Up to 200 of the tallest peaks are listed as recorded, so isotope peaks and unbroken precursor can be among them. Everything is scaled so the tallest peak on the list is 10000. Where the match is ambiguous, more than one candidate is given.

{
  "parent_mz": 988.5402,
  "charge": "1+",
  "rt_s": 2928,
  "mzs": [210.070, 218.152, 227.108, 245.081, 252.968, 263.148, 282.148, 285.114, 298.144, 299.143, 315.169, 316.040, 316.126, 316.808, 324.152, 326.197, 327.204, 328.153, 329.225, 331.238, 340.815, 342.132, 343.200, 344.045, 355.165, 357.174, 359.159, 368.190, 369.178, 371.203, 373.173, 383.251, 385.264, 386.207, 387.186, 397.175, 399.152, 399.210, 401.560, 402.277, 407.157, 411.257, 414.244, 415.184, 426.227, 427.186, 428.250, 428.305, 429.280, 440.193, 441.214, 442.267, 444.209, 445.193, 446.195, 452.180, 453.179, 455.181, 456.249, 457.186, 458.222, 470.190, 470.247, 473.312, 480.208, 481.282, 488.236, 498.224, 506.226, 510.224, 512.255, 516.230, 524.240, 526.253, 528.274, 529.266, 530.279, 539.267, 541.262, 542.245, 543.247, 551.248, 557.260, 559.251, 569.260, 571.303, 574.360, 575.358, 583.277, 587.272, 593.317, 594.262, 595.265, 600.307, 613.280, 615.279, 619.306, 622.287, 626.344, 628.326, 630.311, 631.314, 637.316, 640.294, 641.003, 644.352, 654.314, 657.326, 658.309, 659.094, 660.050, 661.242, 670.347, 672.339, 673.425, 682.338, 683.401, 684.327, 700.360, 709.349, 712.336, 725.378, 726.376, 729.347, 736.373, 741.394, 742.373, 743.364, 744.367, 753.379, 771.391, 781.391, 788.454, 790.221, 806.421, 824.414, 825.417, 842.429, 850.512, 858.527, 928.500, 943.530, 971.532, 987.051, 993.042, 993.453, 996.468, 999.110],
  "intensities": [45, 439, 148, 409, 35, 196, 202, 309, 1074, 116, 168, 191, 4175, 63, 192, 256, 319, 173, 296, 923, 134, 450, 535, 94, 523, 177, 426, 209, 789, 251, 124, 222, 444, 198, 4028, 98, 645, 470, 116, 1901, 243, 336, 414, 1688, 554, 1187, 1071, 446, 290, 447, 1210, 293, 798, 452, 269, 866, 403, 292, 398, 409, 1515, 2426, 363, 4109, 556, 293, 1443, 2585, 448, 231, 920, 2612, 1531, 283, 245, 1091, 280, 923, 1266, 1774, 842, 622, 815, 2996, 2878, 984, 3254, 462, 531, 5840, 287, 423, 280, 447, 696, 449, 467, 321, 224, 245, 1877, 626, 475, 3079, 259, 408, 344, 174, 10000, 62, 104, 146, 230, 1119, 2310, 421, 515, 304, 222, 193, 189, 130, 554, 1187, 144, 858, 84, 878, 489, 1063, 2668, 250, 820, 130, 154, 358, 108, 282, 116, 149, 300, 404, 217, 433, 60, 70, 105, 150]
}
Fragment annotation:
ion	m/z
y2	218.15
int ED	245.08
int AALA	327.20
y3	331.24
int VTAA	343.20
a4	387.19
y4	402.28
b4	415.18
int EDVT	445.19
int EDVT isotope	446.20
y5	473.31
a5	488.24
b5-H2O	498.22
b5	516.23
b6-H2O	569.26
y6	574.36
y6 isotope	575.36
b6	587.27
a7	630.31
a7 isotope	631.31
b7-H2O	640.29
b7	658.31
y7	673.43
b8-H2O	753.38
b8	771.39
y8	788.45
b9-H2O	824.41
b9-H2O isotope	825.42
b9	842.43
precursor-NH3	971.53
Hits:
* AEDVTAALAK	secure, 99%
Modified residues: none
Chemical formula: C42H73N11O16
Monoisotopic mass: 987.5237 Da
Precursor error: +9.4 ppm
Cleavages seen: 8 of 9
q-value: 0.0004
Species: Homo sapiens
Neutral mass: 987.533 Da
Order not fixed by the main ion series: A1-E2

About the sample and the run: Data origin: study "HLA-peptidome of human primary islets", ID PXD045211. Sample source (organism): Homo sapiens. Recorded for this sample: material: pancreatic islets; clinical group: non-diabetic donor; treatment: none (untreated); extract: HLA class I-bound peptides (W6/32 immunoprecipitation). These are peptides measured without any protease digest. Which instrument? timsTOF SCP.